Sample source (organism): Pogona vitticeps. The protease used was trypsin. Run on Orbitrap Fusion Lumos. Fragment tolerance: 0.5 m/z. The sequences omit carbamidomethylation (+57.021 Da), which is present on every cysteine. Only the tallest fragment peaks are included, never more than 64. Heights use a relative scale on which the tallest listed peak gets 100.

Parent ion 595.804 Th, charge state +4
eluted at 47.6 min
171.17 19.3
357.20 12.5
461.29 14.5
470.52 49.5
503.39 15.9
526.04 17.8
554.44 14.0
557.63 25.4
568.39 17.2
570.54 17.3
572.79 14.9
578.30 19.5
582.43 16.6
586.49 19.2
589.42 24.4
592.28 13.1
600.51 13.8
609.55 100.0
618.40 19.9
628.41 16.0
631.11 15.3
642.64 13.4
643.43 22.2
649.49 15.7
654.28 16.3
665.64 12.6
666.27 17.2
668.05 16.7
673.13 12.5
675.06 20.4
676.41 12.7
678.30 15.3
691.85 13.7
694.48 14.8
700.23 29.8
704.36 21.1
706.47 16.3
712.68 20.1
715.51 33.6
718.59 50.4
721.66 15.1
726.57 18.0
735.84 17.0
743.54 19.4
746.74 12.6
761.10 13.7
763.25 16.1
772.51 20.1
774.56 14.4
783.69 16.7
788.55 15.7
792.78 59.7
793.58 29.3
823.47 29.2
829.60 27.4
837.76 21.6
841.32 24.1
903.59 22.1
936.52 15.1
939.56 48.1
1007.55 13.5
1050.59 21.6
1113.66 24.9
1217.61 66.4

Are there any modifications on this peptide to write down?
No modifications to list.

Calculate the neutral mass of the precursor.
It is 2379.187 Da, since (m/z − 1.00728) × 4 gives that value.

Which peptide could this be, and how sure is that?
VKPHLMSQEIPDDWDKQSVK (high, 99%)

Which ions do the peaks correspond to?
461.29: y4
589.42: y5 +K
704.36: y6 +D
503.39: y8++ +DW
1217.61: y10 +PD
609.55: y10++
718.59: y18+++
706.47: b6
1050.59: b9 +SQE
526.04: b9++
582.43: b10++ +I
631.11: b11++ +P
903.59: y15++ or b8-H2O